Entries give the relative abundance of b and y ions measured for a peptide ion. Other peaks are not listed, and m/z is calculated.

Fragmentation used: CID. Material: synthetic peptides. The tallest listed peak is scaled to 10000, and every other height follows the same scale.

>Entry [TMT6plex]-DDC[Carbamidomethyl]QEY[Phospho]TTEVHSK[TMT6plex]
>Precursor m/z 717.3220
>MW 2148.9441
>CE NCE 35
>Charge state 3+
232.158 (200) "y2^2",
300.687 (1300) "y3^2",
345.197 (3799) "b1",
350.221 (600) "y4^2",
376.276 (1600) "y1",
414.742 (300) "y5^2",
460.224 (1300) "b2",
463.308 (4299) "y2",
465.266 (400) "y6^2",
515.790 (400) "y7^2",
600.367 (4399) "y3",
620.255 (300) "b3",
637.305 (1200) "y8^2",
699.435 (10000) "y4",
701.826 (1000) "y9^2",
748.313 (800) "b4",
828.478 (700) "y5",
844.329 (1400) "b11^2",
845.871 (800) "y11^2",
877.356 (1801) "b5",
887.845 (800) "b12^2",
903.384 (1100) "y12^2",
929.525 (900) "y6",
1030.573 (300) "y7",
1120.386 (500) "b6",
1221.433 (300) "b7",
1322.481 (100) "b8",
1451.524 (600) "b9",
1550.592 (800) "b10"

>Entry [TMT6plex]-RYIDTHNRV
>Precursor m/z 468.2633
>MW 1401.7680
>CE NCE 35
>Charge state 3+
313.672 (938) "y5^2",
371.186 (312) "y6^2",
386.271 (312) "b1",
388.230 (938) "y3",
389.226 (10000) "b4^2",
439.750 (625) "b5^2",
508.280 (625) "b6^2",
525.289 (625) "y4",
565.301 (625) "b7^2",
626.337 (4375) "y5"

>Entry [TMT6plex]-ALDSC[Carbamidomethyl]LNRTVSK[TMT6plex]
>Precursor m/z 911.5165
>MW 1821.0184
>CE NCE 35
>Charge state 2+
301.207 (400) "b1",
376.276 (1300) "y1",
414.291 (300) "b2",
463.308 (700) "y2",
529.318 (3201) "b3",
562.376 (300) "y3",
616.350 (300) "b4",
630.832 (100) "b9^2",
647.361 (10000) "y9^2",
663.424 (600) "y4",
704.874 (600) "y10^2",
723.882 (200) "b11^2",
761.416 (200) "y11^2",
776.381 (200) "b5",
819.525 (200) "y5",
889.465 (1300) "b6",
933.568 (200) "y6",
1003.508 (200) "b7",
1046.652 (200) "y7",
1159.609 (400) "b8",
1206.683 (200) "y8",
1260.657 (200) "b9",
1293.715 (3201) "y9",
1359.725 (700) "b10",
1408.742 (400) "y10",
1446.757 (700) "b11",
1521.826 (300) "y11"

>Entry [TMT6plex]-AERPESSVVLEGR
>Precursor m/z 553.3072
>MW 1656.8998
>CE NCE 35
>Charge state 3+
175.119 (300) "y1",
232.140 (3401) "y2",
293.679 (700) "b3^2",
301.207 (200) "b1",
342.206 (300) "b4^2",
361.183 (200) "y3",
406.727 (1100) "b5^2",
430.250 (400) "b2",
450.243 (200) "b6^2",
474.267 (800) "y4",
493.759 (500) "b7^2",
536.785 (200) "y10^2",
543.293 (1700) "b8^2",
573.336 (1200) "y5",
586.351 (200) "b3",
592.827 (3401) "b9^2",
614.836 (400) "y11^2",
649.369 (3701) "b10^2",
672.404 (500) "y6",
679.357 (200) "y12^2",
683.404 (300) "b4",
713.891 (10000) "b11^2",
742.401 (1700) "b12^2",
759.436 (600) "y7",
846.468 (900) "y8",
1072.563 (700) "y10",
1085.579 (200) "b8",
1184.647 (300) "b9"

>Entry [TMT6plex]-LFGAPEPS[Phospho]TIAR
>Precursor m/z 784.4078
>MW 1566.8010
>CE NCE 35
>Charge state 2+
246.156 (200) "y2",
343.254 (2100) "b1",
359.240 (600) "y3",
460.288 (1400) "y4",
490.323 (2700) "b2",
511.239 (100) "y9^2",
547.344 (1200) "b3",
613.284 (600) "y11^2",
618.381 (4700) "b4",
627.286 (2800) "y5",
715.434 (600) "b5",
724.339 (3701) "y6",
844.477 (10000) "b6",
853.382 (1100) "y7",
941.529 (300) "b7",
950.434 (1200) "y8",
1021.471 (200) "y9",
1078.493 (1100) "y10",
1108.528 (200) "b8",
1209.575 (600) "b9",
1225.561 (1200) "y11",
1322.660 (300) "b10",
1393.697 (1200) "b11"

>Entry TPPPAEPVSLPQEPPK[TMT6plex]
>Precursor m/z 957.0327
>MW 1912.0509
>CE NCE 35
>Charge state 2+
376.276 (900) "y1",
473.328 (300) "y2",
570.381 (2400) "y3",
593.293 (400) "b6",
660.890 (100) "y10^2",
699.424 (200) "y4",
789.414 (200) "b8",
809.456 (200) "y13^2",
857.982 (10000) "y14^2",
876.446 (100) "b9",
906.509 (1700) "y15^2",
924.535 (3999) "y6",
989.530 (800) "b10",
1037.619 (300) "y7",
1124.651 (400) "y8",
1320.772 (1600) "y10",
1343.684 (700) "b13",
1449.815 (100) "y11",
1617.905 (200) "y13",
1714.958 (300) "y14"

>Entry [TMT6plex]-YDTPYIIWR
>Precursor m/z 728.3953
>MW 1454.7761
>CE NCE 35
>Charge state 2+
361.198 (300) "y2",
393.234 (900) "b1",
474.282 (300) "y3",
508.260 (10000) "b2",
587.366 (200) "y4",
609.308 (1500) "b3",
706.361 (3101) "b4",
750.430 (200) "y5",
847.482 (2100) "y6",
869.424 (1801) "b5",
948.530 (8799) "y7",
982.508 (3101) "b6",
1063.557 (1700) "y8",
1095.592 (3301) "b7",
1281.672 (1100) "b8"

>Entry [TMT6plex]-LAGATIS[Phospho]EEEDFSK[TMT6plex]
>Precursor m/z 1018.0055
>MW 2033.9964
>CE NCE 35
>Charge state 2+
343.254 (200) "b1",
376.276 (2200) "y1",
414.291 (400) "b2",
463.308 (300) "y2",
471.313 (300) "b3",
542.350 (400) "b4",
610.376 (1200) "y3",
640.268 (100) "y8^2",
643.398 (800) "b5",
725.403 (700) "y4",
747.334 (400) "y10^2",
756.482 (700) "b6",
811.363 (500) "y12^2",
846.882 (600) "y13^2",
854.446 (900) "y5",
923.480 (10000) "b7",
983.488 (1300) "y6",
1052.523 (300) "b8",
1112.531 (800) "y7",
1181.565 (800) "b9",
1279.529 (700) "y8",
1310.608 (300) "b10",
1392.613 (100) "y9",
1425.635 (600) "b11",
1493.661 (100) "y10",
1564.698 (200) "y11",
1659.735 (400) "b13",
1692.757 (100) "y13"

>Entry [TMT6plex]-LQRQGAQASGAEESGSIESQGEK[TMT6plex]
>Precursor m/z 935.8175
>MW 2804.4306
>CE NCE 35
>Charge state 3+
343.254 (300) "b1",
345.703 (200) "y4^2",
376.276 (2100) "y1",
378.240 (200) "b4^2",
406.751 (100) "b5^2",
442.269 (100) "b6^2",
453.740 (200) "y6^2",
471.313 (300) "b2",
505.318 (500) "y2",
506.298 (800) "b7^2",
541.817 (1100) "b8^2",
562.340 (3999) "y3",
582.309 (200) "y9^2",
585.333 (1200) "b9^2",
613.844 (1200) "b10^2",
625.825 (200) "y10^2",
627.414 (400) "b3",
649.362 (1600) "b11^2",
690.398 (2400) "y4",
713.884 (5400) "b12^2",
754.867 (300) "y12^2",
755.473 (400) "b4",
777.430 (6699) "y5",
778.405 (8701) "b13^2",
790.386 (600) "y13^2",
812.494 (300) "b5",
818.897 (400) "y14^2",
821.921 (3301) "b14^2",
850.432 (3601) "b15^2",
862.413 (400) "y15^2",
883.531 (3101) "b6",
893.948 (6401) "b16^2",
897.931 (600) "y16^2",
906.473 (6602) "y6",
950.490 (2100) "b17^2",
961.961 (200) "y17^2",
997.479 (300) "y18^2",
1011.590 (1100) "b7",
1015.011 (10000) "b18^2",
1019.557 (2100) "y7",
1058.527 (1300) "b19^2",
1082.627 (1300) "b8",
1090.019 (300) "y20^2",
1106.589 (1500) "y8",
1122.556 (4399) "b20^2",
1151.067 (1000) "b21^2",
1163.611 (2300) "y9",
1168.070 (800) "y21^2",
1169.659 (1200) "b9",
1215.588 (4399) "b22^2",
1226.680 (300) "b10",
1232.099 (700) "y22^2",
1250.643 (3401) "y10",
1297.717 (700) "b11",
1379.685 (1700) "y11",
1426.760 (500) "b12",
1508.728 (700) "y12",
1555.803 (300) "b13",
1579.765 (100) "y13",
1636.786 (400) "y14",
1642.835 (300) "b14",
1699.856 (200) "b15",
1723.818 (200) "y15",
1786.888 (200) "b16",
1794.855 (100) "y16",
1899.972 (100) "b17"